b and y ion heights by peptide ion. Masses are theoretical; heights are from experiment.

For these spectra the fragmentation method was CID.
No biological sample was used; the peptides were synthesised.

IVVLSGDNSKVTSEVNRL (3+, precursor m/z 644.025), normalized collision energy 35
213.160 7 b2
251.161 1 y4++
288.203 1 y2
312.228 9 b3
359.198 1 y6++
402.246 7 y3
409.722 4 y7++
425.312 7 b4
459.256 2 y8++
501.314 9 y4
507.285 5 b10++
512.344 14 b5
523.304 2 y9++
556.819 9 b11++
566.820 6 y10++
569.366 19 b6
607.343 17 b12++
623.841 6 y11++
630.357 11 y5
650.859 1 b13++
681.355 1 y12++
684.393 3 b7
709.865 40 y13++
715.380 11 b14++
717.389 9 y6
753.381 62 y14++
764.914 4 b15++
798.436 2 b8
809.923 22 y15++
818.437 12 y7
859.458 100 y16++
885.468 5 b9
899.987 27 b17++
908.992 3 y17++
917.505 2 y8
1013.563 3 b10
1045.600 2 y9
1112.631 3 b11
1132.632 1 y10
1213.679 1 b12
1246.675 1 y11

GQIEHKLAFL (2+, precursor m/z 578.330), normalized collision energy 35
186.087 26 b2
279.170 38 y2
283.140 1 b5++
296.197 1 y5++
299.171 11 b3
350.207 3 y3
364.726 8 y6++
403.730 5 b7++
428.214 6 b4
429.248 4 y7++
439.248 16 b8++
463.292 10 y4
485.790 59 y8++
512.782 100 b9++
549.819 3 y9++
565.273 15 b5
591.386 20 y5
693.368 13 b6
728.445 49 y6
806.452 24 b7
857.488 36 y7
877.489 60 b8
970.572 23 y8
1024.557 3 b9

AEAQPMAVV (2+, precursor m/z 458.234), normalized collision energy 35
201.087 21 b2
217.155 32 y2
272.124 3 b3
288.192 26 y3
400.183 81 b4
497.235 2 b5
516.285 38 y5
628.276 4 b6
644.344 3 y6
699.313 32 b7
715.381 2 y7
798.381 100 b8
844.423 1 y8

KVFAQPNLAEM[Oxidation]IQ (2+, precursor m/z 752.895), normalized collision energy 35
228.171 1 b2
260.160 10 y2
336.197 1 b6++
375.239 5 b3
393.219 1 b7++
407.196 5 y3
446.276 23 b4
485.279 2 b9++
536.238 7 y4
549.801 4 b10++
574.335 83 b5
607.276 11 y5
623.318 57 b11++
671.388 38 b6
679.860 100 b12++
785.430 38 b7
834.403 5 y7
898.515 25 b8
931.455 66 y8
969.552 20 b9
1059.514 10 y9
1098.594 17 b10
1130.551 7 y10
1245.630 15 b11
1277.620 5 y11
1358.714 16 b12
1376.688 6 y12

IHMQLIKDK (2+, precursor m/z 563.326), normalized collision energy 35
251.150 41 b2
252.163 5 y4++
262.140 8 y2
308.705 1 y5++
312.170 1 b5++
382.191 14 b3
390.235 9 y3
438.255 17 y7++
490.273 11 b8++
503.319 10 y4
506.784 70 y8++
510.249 10 b4
616.403 10 y5
623.333 13 b5
736.417 23 b6
744.461 15 y6
864.512 7 b7
875.502 100 y7
979.539 14 b8
1012.561 2 y8

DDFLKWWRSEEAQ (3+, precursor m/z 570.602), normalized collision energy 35
218.114 3 y2
231.061 4 b2
310.158 1 b5++
347.156 1 y3
360.170 1 y6++
378.130 4 b3
403.198 1 b6++
453.209 1 y7++
476.199 1 y4
491.214 4 b4
496.237 3 b7++
546.249 4 y8++
563.231 1 y5
574.288 1 b8++
610.296 5 y9++
617.804 1 b9++
619.309 1 b5
666.838 6 y10++
682.325 10 b10++
719.332 2 y6
740.373 29 y11++
746.846 46 b11++
782.365 100 b12++
797.886 1 y12++
805.388 1 b6
905.411 1 y7
991.467 1 b7
1091.490 1 y8
1147.568 1 b8
1219.585 1 y9
1332.670 1 y10
1363.643 1 b10

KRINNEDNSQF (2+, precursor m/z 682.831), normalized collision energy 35
285.203 9 b2
294.145 9 y2
313.690 1 b5++
378.212 2 b6++
381.177 7 y3
398.287 2 b3
435.725 3 b7++
492.746 10 b8++
495.220 13 y4
512.330 8 b4
536.263 20 b9++
600.292 100 b10++
610.247 14 y5
618.784 74 y10++
626.373 14 b5
739.289 12 y6
755.416 31 b6
853.332 11 y7
870.443 83 b7
967.375 10 y8
984.486 18 b8
1071.518 13 b9
1080.459 10 y9
1199.576 1 b10
1236.560 10 y10

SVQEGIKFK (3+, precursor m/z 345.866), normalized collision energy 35
147.113 1 y1
187.108 19 b2
268.184 1 y4++
294.181 1 y2
296.694 3 y5++
315.166 1 b3
361.216 2 y6++
422.276 1 y3
425.245 100 y7++
444.209 1 b4
445.243 1 b8++
474.779 7 y8++
501.230 1 b5
535.360 1 y4
592.382 1 y5
614.314 1 b6
721.424 1 y6
742.409 1 b7
849.483 1 y7

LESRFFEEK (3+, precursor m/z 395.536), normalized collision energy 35
147.113 1 y1
203.103 1 y3++
243.134 10 b2
276.155 6 y2
317.171 1 b5++
330.166 1 b3
350.171 1 y5++
390.706 1 b6++
405.198 1 y3
428.222 1 y6++
455.227 2 b7++
471.738 100 y7++
486.267 1 b4
519.748 1 b8++
552.266 1 y4
633.336 1 b5
699.335 1 y5
780.404 1 b6
855.436 1 y6
909.446 1 b7

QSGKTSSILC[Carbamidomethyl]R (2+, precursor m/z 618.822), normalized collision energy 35
175.119 2 y1
216.098 11 b2
273.119 10 b3
295.151 1 b6++
324.679 1 y5++
335.150 11 y2
368.195 2 y6++
395.209 7 b8++
401.214 9 b4
448.234 22 y3
482.766 100 y8++
502.262 11 b5
511.277 12 y9++
531.766 18 b10++
561.318 24 y4
589.294 12 b6
648.350 11 y5
676.326 3 b7
735.382 32 y6
789.410 3 b8
836.429 57 y7
902.494 4 b9
964.524 31 y8
1021.546 12 y9
1062.525 10 b10
1108.578 19 y10

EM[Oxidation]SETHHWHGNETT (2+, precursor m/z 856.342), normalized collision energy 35
350.156 4 y3
364.117 1 b3
464.199 2 y4
493.160 3 b4
521.220 11 y5
594.208 2 b5
596.235 14 b9++
624.746 2 b10++
658.279 64 y6
674.787 4 y11++
681.768 27 b11++
731.266 28 b6
746.289 100 b12++
791.821 23 y13++
844.358 49 y7
868.325 22 b7
981.417 59 y8
1054.405 34 b8
1118.476 25 y9
1191.464 59 b9
1219.524 30 y10
1248.485 10 b10
1348.567 4 y11
1435.599 11 y12

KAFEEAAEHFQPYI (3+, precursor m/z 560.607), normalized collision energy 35
174.108 1 b3++
200.139 1 b2
295.165 1 y2
303.150 1 b5++
338.669 1 b6++
347.208 1 b3
374.187 1 b7++
392.218 16 y3
402.706 1 y6++
438.709 1 b8++
467.227 1 y7++
476.250 1 b4
502.745 1 y8++
507.238 1 b9++
520.277 1 y4
538.264 1 y9++
580.772 1 b10++
602.785 1 y10++
605.293 1 b5
667.307 1 y11++
667.345 1 y5
676.330 1 b6
693.328 12 b12++
740.841 1 y12++
747.367 1 b7
774.859 100 b13++
804.404 1 y6
876.410 1 b8
933.446 1 y7
1004.484 1 y8
1013.469 1 b9
1075.521 1 y9
1160.537 1 b10
1288.596 1 b11

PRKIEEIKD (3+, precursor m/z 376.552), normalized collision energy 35
127.584 1 b2++
134.045 34 y1
188.116 1 y3++
191.632 6 b3++
248.174 23 b4++
254.161 15 b2
262.140 18 y2
312.695 20 b5++
317.158 1 y5++
373.700 1 y6++
375.224 1 y3
377.216 1 b6++
382.256 21 b3
433.758 100 b7++
437.748 3 y7++
495.340 12 b4
497.806 64 b8++
504.266 17 y4
515.798 3 y8++
624.383 6 b5
633.309 11 y5
746.393 1 y6
753.425 14 b6
866.509 28 b7
874.488 1 y7

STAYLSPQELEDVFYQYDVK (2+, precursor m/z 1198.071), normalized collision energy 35
361.208 3 y3
423.187 3 b4
524.271 16 y4
536.271 8 b5
623.304 10 b6
652.330 18 y5
653.304 6 y10++
709.846 1 y11++
720.356 1 b7
774.367 1 y12++
815.393 51 y6
838.396 1 y13++
848.415 2 b8
962.462 82 y7
977.457 8 b9
986.981 11 y16++
1061.530 20 y8
1090.542 8 b10
1154.555 1 y19++
1176.557 24 y9
1219.584 6 b11
1305.600 36 y10
1334.611 6 b12
1418.684 25 y11
1433.679 21 b13
1547.726 12 y12
1580.748 14 b14
1675.785 3 y13
1743.811 6 b15
1772.838 100 y14
1859.870 53 y15
1871.870 6 b16
1972.954 6 y16